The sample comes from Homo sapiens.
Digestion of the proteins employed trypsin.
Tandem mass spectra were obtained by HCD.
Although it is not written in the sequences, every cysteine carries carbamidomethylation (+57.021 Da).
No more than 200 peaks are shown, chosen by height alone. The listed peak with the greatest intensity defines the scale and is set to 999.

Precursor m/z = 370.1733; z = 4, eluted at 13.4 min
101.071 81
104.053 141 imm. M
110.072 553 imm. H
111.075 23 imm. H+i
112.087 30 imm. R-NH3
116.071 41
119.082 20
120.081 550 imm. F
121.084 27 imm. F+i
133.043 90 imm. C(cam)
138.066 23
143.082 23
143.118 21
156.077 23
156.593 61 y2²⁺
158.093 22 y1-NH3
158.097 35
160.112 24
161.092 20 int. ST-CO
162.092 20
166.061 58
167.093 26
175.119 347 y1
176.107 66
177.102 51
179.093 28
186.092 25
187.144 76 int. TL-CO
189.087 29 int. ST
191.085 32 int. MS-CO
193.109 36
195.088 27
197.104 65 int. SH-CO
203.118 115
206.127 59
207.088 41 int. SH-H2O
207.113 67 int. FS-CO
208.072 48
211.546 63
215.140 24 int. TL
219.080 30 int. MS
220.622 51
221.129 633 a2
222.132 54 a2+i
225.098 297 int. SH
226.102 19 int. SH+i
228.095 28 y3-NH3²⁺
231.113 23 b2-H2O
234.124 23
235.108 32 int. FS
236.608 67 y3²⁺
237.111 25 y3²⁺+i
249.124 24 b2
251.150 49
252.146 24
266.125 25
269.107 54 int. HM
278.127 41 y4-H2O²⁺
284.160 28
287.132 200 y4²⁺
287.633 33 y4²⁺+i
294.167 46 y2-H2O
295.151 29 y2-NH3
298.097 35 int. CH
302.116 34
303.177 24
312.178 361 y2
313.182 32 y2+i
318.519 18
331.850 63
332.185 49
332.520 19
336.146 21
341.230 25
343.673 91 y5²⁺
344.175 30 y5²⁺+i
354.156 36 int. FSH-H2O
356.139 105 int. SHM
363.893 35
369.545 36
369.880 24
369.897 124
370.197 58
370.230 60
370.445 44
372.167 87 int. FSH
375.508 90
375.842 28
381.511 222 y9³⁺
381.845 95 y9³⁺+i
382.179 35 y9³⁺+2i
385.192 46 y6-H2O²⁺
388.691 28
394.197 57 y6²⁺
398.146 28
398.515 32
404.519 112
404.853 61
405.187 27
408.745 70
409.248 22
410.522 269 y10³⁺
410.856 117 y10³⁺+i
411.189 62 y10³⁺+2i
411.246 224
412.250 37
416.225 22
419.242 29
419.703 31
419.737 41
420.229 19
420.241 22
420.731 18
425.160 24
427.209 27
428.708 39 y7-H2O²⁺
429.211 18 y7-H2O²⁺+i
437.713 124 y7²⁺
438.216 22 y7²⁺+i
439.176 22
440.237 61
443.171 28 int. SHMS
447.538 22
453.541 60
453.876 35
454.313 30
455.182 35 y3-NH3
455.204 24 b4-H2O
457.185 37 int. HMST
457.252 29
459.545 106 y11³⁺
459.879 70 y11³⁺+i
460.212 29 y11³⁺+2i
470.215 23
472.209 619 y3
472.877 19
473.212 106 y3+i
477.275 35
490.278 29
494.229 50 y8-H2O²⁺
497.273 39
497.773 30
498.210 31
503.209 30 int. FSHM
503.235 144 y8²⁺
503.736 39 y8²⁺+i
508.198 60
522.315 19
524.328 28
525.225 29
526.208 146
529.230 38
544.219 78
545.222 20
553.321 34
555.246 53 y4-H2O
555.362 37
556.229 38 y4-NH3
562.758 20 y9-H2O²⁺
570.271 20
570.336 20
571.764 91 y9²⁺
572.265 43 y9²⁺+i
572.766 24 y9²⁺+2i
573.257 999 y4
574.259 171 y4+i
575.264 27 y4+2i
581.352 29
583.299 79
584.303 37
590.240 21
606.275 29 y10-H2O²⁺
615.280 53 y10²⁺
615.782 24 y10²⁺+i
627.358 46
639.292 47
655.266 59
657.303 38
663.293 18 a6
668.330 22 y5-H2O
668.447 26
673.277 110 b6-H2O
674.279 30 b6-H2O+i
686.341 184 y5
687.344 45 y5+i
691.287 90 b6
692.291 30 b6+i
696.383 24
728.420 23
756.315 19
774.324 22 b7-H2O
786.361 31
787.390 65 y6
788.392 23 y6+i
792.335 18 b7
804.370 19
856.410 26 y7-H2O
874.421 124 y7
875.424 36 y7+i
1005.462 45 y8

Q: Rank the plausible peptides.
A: TFSHMSTLTCHR (99%)
Likely co-fragmented peptide: IHQFGIVHR [z=3] - 251.150 -> b2; 411.246 -> y3; 524.328 -> y4; 581.352 -> y5; 583.299 -> b5; 696.383 -> b6; 728.420 -> y6